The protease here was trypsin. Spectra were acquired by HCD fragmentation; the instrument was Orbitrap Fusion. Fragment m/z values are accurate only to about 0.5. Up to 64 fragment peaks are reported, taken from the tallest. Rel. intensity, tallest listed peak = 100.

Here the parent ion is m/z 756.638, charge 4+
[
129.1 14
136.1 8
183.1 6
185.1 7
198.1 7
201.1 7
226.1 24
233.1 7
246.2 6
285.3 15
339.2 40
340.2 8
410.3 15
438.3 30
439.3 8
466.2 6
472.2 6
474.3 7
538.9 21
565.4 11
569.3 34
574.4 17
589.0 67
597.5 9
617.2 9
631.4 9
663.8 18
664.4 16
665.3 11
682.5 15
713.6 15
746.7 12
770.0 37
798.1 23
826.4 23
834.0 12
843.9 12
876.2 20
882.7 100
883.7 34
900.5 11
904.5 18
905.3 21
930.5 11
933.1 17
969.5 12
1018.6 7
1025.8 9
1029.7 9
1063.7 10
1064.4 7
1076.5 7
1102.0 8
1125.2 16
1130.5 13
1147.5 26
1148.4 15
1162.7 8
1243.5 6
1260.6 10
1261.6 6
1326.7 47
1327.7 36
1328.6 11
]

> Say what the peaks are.
y16(2+) 882.7
y16(3+) 589.0
y12 1326.7
b3-NH3 339.2
y14(2+) 770.0
y12 iso1 1327.7
b5-NH3 569.3
b10 1147.5
b9(2+) 538.9
y12(2+) 663.8
b10(2+) 574.4
y13(2+) 713.6
b10 iso1 1148.4
y1-H2O or b2(2+) 129.1
b10-NH3 1130.5
y15(2+) 834.0
y8 930.5
b11 1260.6
y5 617.2
b9 1076.5
b8(2+) 474.3
y2 246.2
y4-NH3 472.2
b11-NH3 1243.5
b11 iso1 1261.6

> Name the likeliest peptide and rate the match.
#1 QKVTEECEEAIPQLVPIGETPDKENVK (prob. 99%)

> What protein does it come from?
Ribosomal L1 domain-containing protein 1 (Rsl1d1, Q8BVY0), residues 341 to 367.